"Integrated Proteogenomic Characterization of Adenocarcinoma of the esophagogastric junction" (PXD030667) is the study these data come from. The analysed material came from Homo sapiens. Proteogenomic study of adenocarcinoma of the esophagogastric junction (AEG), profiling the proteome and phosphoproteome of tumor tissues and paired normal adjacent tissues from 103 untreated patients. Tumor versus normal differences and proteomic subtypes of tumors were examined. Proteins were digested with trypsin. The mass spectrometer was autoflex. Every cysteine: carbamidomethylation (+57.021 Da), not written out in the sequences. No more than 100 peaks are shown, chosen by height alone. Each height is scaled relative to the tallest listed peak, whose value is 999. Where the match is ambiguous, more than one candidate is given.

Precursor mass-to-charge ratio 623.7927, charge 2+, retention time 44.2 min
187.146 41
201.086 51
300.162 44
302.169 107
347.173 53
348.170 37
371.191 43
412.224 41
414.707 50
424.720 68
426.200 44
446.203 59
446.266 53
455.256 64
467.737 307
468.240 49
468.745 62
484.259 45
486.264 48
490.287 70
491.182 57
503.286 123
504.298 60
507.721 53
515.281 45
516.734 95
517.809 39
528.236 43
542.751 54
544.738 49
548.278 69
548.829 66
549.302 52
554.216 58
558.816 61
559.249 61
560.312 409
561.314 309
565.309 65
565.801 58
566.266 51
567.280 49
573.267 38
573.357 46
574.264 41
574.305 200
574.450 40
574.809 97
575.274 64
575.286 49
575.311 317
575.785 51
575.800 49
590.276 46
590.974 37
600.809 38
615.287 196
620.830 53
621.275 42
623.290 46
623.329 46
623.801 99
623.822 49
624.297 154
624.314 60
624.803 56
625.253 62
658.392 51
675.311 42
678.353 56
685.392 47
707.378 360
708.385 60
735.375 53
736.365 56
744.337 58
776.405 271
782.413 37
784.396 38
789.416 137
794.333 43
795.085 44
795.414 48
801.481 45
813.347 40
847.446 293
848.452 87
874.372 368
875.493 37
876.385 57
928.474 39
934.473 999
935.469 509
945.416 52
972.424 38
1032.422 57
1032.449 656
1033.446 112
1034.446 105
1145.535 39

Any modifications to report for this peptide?
Yes. Modification list: phosphorylation on S5.

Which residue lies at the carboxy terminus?
That is arginine (R).

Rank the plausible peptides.
TISAS[+79.9663]FGGLASR
Confidence: secure, 99%
Next best: none in contention

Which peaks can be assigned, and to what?
187.146 -> a2; 302.169 -> b3; 446.266 -> y4; 467.737 -> y10-H3PO4 2+; 468.240 -> y10-H3PO4 2+ M+1; 486.264 -> y5-NH3; 503.286 -> y5; 507.721 -> y10-H2O 2+; 516.734 -> y10 2+; 560.312 -> y6; 561.314 -> y6 M+1; 573.267 -> y11 2+; 615.287 -> parent-NH3 2+; 707.378 -> y7; 708.385 -> y7 M+1; 776.405 -> y8-H3PO4; 847.446 -> y9-H3PO4; 848.452 -> y9-H3PO4 M+1; 874.372 -> y8; 934.473 -> y10-H3PO4; 935.469 -> y10-H3PO4 M+1; 945.416 -> y9; 1032.449 -> y10; 1033.446 -> y10 M+1; 1034.446 -> y10 M+2; 1145.535 -> y11

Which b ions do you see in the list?
b3.